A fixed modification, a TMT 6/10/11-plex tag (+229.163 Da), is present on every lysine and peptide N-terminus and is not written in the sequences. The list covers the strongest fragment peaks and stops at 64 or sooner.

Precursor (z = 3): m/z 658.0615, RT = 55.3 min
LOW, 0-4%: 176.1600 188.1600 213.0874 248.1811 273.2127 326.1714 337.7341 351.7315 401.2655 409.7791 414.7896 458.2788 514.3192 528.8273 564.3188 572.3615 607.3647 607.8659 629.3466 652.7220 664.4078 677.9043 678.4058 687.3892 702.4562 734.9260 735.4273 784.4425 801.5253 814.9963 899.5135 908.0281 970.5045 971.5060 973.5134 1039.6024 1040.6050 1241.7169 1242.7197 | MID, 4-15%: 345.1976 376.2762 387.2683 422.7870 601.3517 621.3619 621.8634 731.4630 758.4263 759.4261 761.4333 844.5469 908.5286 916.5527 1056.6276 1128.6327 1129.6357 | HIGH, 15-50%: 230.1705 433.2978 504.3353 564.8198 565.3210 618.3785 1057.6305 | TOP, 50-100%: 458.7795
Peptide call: DKVDPDLINAGK
Conf.: 99%
Not ruled out: none close
Formula: C79[13C]12H153N18[15N]3O26; Explained intensity: 84%; Cleavages seen: 10 of 11; Observed mass: 1971.163 Da; Order taken from the database: P5-D6
Ion assignments:
mz,ion
458.7795,b_4++
565.3210,b_6++ iso1
564.8198,b_6++
618.3785,y_4+
230.1705,whole tag
433.2978,y_2+
504.3353,y_3+
1057.6305,y_8+ iso1
1056.6276,y_8+
621.8634,b_7++ iso1
621.3619,b_7++
916.5527,b_4+
731.4630,y_5+
761.4333,b_10-H2O++
844.5469,y_6+
376.2762,y_1+
345.1976,b_1+
1129.6357,b_6+ iso1
1128.6327,b_6+
601.3517,y_4-NH3+
351.7315,b_2++
678.4058,b_8++ iso1
572.3615,internal KVD
401.2655,b_3++
326.1714,internal PDL
213.0874,internal DP
677.9043,b_8++
734.9260,b_9++
1040.6050,y_8-NH3+ iso1
1242.7197,b_7+ iso1
1039.6024,y_8-NH3+
702.4562,b_2+
1241.7169,b_7+
801.5253,b_3+

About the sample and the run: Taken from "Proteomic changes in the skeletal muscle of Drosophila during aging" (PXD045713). The sample under study is from Drosophila melanogaster. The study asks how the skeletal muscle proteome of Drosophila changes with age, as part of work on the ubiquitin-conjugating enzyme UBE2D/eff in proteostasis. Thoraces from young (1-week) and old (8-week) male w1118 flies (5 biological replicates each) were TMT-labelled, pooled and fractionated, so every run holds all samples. Recorded for this sample: run type: fraction series; strain: w1118; material: thorax (skeletal muscle), male; mixed conditions: age 1 week and 8 weeks; fraction: 15. Digestion of the proteins employed trypsin. The spectra come from Orbitrap Fusion, and fragmentation was by HCD.